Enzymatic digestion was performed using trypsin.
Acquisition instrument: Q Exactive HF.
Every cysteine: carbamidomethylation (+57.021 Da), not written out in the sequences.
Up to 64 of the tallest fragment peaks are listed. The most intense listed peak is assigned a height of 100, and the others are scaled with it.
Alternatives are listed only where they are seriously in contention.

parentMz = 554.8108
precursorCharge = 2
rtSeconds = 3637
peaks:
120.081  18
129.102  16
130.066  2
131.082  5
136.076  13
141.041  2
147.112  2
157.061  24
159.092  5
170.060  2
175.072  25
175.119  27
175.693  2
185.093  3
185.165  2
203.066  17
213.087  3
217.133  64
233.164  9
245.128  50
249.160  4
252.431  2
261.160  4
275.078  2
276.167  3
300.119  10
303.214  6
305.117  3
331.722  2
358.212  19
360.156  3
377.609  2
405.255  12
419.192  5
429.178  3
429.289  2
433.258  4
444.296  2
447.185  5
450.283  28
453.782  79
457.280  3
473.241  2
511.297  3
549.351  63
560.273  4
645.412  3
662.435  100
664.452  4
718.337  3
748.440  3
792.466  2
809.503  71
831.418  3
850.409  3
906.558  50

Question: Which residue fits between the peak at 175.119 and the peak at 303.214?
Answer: That is a gap of 128.095, so it matches lysine (K) (residue mass 128.095).

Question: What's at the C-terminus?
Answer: The residue is arginine (R).

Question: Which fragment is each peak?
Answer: {"175.119": "y1 +R", "303.214": "y2 +K", "450.283": "y3 +F", "549.351": "y4 +V", "662.435": "y5 +L", "331.722": "y5++", "809.503": "y6 +F", "405.255": "y6++", "906.558": "y7 +P", "453.782": "y7++", "511.297": "y8++ +D", "203.066": "b2 +SD", "300.119": "b3 +P", "447.185": "b4 +F", "560.273": "b5 +L", "433.258": "y3-NH3", "645.412": "y5-NH3", "429.178": "b4-H2O", "175.072": "a2", "419.192": "a4", "185.093": "DP-CO internal", "213.087": "DP internal", "217.133": "PF-CO internal", "233.164": "FL-CO internal", "245.128": "PF internal", "261.160": "FL internal", "358.212": "PFL internal", "360.156": "DPF internal", "457.280": "PFLV internal", "473.241": "DPFL internal", "120.081": "immonium F"}

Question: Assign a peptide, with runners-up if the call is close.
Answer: SDPFLVFKR (very strong, 99%)

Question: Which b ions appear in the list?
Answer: b2, b3, b4 and b5.

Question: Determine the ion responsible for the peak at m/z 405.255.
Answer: The ion observed at m/z 405.255 is y6++. It represents the last 6 residues (FLVFKR), charge 2+.

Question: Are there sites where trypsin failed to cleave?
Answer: 1 missed, following K8.